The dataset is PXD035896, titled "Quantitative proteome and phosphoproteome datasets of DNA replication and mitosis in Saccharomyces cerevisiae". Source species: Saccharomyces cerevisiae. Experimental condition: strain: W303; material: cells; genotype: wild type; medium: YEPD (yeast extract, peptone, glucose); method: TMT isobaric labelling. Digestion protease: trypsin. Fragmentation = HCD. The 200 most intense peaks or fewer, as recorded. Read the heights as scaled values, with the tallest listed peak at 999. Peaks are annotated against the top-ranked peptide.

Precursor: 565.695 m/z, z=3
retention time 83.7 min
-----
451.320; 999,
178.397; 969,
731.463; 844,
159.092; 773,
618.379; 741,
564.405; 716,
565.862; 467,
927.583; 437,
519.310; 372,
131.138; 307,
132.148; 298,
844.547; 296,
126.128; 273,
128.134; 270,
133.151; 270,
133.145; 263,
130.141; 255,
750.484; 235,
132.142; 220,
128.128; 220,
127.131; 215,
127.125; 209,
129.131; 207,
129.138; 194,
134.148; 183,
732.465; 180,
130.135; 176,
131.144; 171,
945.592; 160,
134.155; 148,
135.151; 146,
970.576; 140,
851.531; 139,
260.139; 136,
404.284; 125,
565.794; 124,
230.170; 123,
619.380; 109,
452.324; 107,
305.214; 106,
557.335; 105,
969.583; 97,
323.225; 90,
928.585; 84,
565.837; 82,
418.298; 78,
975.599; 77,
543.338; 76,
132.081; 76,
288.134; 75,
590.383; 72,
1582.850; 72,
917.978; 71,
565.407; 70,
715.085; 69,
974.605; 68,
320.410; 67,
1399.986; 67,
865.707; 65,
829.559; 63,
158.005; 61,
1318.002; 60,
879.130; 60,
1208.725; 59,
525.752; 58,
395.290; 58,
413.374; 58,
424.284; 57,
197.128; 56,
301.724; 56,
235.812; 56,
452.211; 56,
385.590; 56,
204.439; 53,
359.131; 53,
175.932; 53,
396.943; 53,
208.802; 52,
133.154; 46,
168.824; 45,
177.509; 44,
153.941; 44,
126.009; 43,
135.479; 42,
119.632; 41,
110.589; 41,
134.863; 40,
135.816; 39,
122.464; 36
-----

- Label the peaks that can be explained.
  451.320 is y1, 750.484 is y3, 851.531 is y4, 404.284 is b1, 519.310 is b2, 618.379 is b3, 731.463 is b4, 844.547 is b5, 945.592 is b6, 927.583 is b6-H2O, 590.383 is a3, 260.139 is internal-TW-CO, 288.134 is internal-TW, 159.092 is immonium W, 305.214 is cleaved tag, 126.128 is reporter, 127.125 is reporter, 127.131 is reporter, 128.128 is reporter, 128.134 is reporter, 129.131 is reporter, 129.138 is reporter, 130.135 is reporter, 130.141 is reporter, 131.138 is reporter, 131.144 is reporter, 132.142 is reporter, 132.148 is reporter, 133.145 is reporter, 133.151 is reporter, 133.154 is reporter, 134.148 is reporter, 134.155 is reporter, 135.151 is reporter, 452.324 is y1+i, 619.380 is b3+i, 732.465 is b4+i, 928.585 is b6-H2O+i

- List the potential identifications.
  (tmtpro)-VDVLLTWLK(tmtpro) - 99%

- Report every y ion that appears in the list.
  y1, y3 and y4.

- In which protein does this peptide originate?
  Ribosomal lysine N-methyltransferase 2 (RKM2, Q03942), residues 5 to 13.

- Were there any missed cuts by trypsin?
  No missed sites.